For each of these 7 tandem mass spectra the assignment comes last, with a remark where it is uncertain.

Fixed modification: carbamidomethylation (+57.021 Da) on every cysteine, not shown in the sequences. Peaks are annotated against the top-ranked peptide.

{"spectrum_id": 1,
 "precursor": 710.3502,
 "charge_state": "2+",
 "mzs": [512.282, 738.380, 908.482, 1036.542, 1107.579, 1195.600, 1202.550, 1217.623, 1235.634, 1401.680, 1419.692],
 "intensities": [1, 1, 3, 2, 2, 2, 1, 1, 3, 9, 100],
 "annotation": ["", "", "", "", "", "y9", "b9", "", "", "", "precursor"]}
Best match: HSFCEVLK[hydroxyisobutyryl]DAK (35%); alternatively something unlisted (65%)
Measured neutral mass: 1418.686 Da

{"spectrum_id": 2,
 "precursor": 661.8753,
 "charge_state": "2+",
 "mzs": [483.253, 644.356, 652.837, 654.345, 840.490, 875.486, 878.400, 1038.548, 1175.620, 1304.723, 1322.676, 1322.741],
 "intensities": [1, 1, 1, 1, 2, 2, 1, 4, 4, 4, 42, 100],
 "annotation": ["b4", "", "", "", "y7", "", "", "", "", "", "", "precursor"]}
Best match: GPNK[hydroxyisobutyryl]HTLTQIK (35%); alternatively something unlisted (65%)
Measured neutral mass: 1321.736 Da

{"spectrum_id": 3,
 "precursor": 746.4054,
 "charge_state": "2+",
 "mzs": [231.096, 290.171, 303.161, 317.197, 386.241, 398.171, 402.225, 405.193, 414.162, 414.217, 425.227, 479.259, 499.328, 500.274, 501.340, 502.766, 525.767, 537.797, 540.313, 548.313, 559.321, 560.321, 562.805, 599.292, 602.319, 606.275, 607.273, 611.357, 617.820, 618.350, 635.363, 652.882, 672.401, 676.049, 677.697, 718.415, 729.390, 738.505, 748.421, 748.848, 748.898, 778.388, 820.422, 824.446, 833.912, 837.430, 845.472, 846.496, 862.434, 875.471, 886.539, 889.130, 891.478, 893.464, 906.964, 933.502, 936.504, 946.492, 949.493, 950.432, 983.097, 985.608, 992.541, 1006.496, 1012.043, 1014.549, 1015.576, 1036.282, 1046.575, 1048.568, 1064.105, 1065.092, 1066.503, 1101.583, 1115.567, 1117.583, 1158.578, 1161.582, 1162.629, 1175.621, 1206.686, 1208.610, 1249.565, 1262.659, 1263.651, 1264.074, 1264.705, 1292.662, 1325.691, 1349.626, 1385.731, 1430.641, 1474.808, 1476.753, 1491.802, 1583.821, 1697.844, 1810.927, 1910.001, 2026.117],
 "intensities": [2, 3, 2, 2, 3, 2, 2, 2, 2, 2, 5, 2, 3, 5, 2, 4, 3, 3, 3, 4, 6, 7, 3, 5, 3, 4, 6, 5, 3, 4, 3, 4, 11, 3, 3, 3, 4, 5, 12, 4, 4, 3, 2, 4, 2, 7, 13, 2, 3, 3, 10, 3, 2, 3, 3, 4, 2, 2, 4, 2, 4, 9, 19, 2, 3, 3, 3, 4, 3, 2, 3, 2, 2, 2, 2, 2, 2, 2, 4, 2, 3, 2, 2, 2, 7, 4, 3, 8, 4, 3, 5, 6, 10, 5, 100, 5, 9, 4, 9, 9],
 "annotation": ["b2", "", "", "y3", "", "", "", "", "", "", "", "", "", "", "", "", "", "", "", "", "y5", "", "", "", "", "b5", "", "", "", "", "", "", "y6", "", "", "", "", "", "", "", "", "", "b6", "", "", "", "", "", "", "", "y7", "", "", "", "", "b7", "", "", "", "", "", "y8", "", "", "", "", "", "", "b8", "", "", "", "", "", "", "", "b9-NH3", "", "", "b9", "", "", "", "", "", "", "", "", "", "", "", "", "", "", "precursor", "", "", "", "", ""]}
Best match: TEEFVK[hydroxyisobutyryl]LLEAAR (40%); alternatively something unlisted (60%)
Measured neutral mass: 1490.796 Da

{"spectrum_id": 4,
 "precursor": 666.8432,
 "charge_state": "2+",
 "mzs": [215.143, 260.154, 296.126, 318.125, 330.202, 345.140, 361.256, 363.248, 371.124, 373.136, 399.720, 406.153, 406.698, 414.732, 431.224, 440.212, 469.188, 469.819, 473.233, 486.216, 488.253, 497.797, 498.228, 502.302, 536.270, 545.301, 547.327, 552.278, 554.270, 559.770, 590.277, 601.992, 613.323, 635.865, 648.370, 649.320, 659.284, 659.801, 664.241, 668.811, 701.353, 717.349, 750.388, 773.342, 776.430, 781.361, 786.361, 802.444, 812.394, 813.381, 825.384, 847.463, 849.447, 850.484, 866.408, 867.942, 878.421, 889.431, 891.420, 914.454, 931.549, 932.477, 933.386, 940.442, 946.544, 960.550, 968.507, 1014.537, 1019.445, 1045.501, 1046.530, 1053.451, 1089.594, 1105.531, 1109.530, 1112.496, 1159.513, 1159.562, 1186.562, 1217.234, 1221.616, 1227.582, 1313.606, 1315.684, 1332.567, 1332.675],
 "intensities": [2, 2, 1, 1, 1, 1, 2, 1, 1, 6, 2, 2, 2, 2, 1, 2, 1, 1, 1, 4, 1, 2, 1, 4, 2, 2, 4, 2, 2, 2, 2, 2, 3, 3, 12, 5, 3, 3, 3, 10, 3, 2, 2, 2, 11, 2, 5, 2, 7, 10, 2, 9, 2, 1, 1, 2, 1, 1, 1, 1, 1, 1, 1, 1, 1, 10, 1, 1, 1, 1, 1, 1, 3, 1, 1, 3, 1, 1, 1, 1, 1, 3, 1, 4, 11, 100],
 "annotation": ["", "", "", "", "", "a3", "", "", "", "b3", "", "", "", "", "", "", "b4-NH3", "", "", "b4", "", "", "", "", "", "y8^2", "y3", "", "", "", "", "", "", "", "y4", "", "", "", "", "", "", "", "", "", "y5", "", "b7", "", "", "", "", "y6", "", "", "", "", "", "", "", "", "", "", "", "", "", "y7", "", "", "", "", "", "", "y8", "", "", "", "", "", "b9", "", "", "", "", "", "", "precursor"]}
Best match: NEELAQTWK[hydroxyisobutyryl]K (60%); alternatively NEELAQTWKK[hydroxyisobutyryl] (30%)
Measured neutral mass: 1331.672 Da

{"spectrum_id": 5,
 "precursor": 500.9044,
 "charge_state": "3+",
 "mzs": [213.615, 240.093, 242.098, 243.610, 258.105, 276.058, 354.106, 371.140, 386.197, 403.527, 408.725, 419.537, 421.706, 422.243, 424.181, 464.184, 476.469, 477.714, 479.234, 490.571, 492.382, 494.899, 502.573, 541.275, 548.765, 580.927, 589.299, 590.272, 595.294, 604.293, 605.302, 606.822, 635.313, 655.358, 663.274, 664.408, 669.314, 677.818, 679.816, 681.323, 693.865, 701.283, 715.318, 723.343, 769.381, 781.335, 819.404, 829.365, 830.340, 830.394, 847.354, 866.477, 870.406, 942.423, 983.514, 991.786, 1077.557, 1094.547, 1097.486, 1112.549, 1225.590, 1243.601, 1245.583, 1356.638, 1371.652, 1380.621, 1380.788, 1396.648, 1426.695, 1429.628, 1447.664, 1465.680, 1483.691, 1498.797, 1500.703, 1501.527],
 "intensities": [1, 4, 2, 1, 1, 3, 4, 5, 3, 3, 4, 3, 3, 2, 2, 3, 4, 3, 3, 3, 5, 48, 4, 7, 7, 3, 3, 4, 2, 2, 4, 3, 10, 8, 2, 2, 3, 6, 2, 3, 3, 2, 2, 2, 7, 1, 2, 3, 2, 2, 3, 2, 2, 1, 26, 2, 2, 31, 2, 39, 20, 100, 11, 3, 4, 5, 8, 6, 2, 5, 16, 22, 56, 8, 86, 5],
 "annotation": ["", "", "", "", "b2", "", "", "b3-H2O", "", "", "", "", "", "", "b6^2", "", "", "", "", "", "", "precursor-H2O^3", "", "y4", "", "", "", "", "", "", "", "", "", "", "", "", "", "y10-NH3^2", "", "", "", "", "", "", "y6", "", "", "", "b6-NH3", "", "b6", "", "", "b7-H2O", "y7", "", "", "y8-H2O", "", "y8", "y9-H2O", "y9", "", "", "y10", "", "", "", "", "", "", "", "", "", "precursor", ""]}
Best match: EQMEK[hydroxyisobutyryl]DIQEHK (90%)
Precursor mass error: -0.8 ppm | Intensity explained: 57% | Measured neutral mass: 1499.691 Da | Order not shown by the fragments: Q8-K11

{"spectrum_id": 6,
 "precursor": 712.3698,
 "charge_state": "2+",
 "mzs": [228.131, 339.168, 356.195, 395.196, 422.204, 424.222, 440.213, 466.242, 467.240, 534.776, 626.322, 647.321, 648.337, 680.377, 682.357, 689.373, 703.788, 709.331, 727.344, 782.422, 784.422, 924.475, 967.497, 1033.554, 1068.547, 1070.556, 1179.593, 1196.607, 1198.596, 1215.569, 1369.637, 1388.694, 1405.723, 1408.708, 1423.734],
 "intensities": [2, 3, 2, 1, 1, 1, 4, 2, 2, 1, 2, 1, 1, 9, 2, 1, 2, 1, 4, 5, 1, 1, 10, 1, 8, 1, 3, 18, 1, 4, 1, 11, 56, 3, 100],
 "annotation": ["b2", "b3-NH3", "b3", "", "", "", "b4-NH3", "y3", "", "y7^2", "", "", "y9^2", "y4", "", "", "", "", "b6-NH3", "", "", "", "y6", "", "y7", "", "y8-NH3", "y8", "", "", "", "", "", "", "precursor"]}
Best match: QVQTWTK[hydroxyisobutyryl]QYR (80%); alternatively something unlisted (20%)
Measured neutral mass: 1422.725 Da

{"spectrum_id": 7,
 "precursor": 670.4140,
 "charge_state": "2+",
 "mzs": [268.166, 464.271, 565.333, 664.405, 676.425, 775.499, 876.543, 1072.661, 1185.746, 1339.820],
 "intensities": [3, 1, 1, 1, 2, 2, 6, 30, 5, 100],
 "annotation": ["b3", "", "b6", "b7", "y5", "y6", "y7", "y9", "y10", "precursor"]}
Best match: PGLPVTVK[hydroxyisobutyryl]TTLK (40%); alternatively something unlisted (60%)
Measured neutral mass: 1338.813 Da

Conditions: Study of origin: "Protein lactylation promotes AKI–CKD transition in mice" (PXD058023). Material from Mus musculus was analysed. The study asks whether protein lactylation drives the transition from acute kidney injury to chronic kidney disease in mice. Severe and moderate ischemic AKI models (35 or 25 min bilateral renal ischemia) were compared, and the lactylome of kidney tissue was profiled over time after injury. Protease used: trypsin. The data come from timsTOF Pro. Peaks come from MaxQuant's processed lists, in which most multiply charged fragments are given as 1+.